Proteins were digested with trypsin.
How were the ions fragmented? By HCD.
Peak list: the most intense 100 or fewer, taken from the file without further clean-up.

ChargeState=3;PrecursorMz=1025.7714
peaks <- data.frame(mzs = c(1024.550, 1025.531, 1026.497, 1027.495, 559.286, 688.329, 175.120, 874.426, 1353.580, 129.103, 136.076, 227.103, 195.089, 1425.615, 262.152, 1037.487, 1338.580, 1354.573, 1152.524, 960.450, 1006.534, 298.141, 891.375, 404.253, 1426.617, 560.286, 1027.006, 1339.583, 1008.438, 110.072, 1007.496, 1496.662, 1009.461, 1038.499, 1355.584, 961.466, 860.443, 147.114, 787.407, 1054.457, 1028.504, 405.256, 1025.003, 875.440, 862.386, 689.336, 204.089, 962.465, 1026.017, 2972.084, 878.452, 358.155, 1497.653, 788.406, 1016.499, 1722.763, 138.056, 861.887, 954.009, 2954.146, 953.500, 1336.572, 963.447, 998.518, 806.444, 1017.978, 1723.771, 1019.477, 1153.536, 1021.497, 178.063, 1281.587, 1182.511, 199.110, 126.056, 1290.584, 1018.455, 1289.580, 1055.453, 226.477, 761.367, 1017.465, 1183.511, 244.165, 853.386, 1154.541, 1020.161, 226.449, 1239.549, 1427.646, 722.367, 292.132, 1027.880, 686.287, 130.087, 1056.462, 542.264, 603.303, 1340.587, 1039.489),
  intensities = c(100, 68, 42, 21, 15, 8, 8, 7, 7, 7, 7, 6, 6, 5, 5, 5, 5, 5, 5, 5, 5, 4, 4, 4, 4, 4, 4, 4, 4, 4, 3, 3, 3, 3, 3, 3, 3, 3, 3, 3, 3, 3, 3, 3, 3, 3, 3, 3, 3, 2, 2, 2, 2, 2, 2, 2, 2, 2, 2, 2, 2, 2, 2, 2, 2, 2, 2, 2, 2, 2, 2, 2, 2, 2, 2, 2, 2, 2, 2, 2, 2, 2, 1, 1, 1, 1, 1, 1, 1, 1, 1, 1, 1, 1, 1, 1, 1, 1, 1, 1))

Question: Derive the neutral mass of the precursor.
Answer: 3074.292 Da, calculated as (m/z − 1.00728) × 3.

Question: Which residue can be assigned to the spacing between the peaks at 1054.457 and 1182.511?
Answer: Observed difference: 128.054. Matching residue: glutamine (Q). Residue mass: 128.059.

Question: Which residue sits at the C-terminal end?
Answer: Arginine, written R.

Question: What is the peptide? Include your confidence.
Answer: KLEM(+15.99)DEEYQGNPEASGEDYSVEPAESR
Est. probability: 0.99

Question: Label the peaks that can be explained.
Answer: immonium Y = 136.076; y1+ = 175.120; internal PE-CO = 199.110; internal PE = 227.103; y2+ = 262.152; internal YQ = 292.132; internal PEA = 298.141; y5-NH3+ = 542.264; y5+ = 559.286; y5+ M+1 = 560.286; y6+ = 688.329; y6+ M+1 = 689.336; y7+ = 787.407; y7+ M+1 = 788.406; y16++ = 861.887; y16++ M+1 = 862.386; y8+ = 874.426; b7+ = 891.375; y9-H2O+ = 1019.477; y9+ = 1037.487; y9+ M+1 = 1038.499; b8+ = 1054.457; b8+ M+1 = 1055.453; b8+ M+2 = 1056.462; y10+ = 1152.524; y10+ M+1 = 1153.536; y10+ M+2 = 1154.541; b9+ = 1182.511; b9+ M+1 = 1183.511; b10+ = 1239.549; y11+ = 1281.587; y12+ = 1338.580; y12+ M+1 = 1339.583; y12+ M+2 = 1340.587; b11+ = 1353.580; b11+ M+1 = 1354.573; b11+ M+2 = 1355.584; y13+ = 1425.615; y13+ M+1 = 1426.617; y14+ = 1496.662; y14+ M+1 = 1497.653; y16+ = 1722.763; y16+ M+1 = 1723.771

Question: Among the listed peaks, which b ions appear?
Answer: b7, b8, b9, b10 and b11.